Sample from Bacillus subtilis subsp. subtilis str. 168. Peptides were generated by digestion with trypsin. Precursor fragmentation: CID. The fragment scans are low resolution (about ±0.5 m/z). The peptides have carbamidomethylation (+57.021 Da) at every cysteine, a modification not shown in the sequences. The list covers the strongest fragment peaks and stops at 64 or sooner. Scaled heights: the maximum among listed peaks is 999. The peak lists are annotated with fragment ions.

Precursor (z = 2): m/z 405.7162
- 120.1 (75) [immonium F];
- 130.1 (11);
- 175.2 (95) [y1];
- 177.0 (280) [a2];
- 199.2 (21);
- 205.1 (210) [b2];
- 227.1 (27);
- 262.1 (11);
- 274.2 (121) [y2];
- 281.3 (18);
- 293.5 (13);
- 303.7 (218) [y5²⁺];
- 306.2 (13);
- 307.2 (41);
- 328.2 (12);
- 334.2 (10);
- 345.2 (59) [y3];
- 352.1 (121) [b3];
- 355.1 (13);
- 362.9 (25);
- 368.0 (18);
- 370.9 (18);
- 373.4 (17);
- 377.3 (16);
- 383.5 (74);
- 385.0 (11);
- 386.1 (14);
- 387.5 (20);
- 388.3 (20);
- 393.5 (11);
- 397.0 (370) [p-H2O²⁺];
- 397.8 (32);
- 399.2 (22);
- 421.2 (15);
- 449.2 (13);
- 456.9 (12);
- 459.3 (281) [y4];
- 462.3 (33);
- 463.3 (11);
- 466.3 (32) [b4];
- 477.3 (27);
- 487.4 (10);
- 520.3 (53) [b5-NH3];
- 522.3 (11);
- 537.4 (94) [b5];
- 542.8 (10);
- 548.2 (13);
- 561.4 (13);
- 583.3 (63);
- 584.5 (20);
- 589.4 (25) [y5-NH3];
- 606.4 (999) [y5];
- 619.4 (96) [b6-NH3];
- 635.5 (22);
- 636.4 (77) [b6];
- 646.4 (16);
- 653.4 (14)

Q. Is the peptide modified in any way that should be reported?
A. None to report.

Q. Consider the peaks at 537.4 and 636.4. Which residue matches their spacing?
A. Here the gap is 99.0, a match for valine (V) with its residue mass of 99.1.

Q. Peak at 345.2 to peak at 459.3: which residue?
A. It works out to 114.1, which fits asparagine (N) (residue mass 114.0).

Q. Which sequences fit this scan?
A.
1. GFFNAVR 0.99

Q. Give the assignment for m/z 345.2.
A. m/z 345.2 is assigned as y3, that is, the last 3 residues (AVR), charge 1+.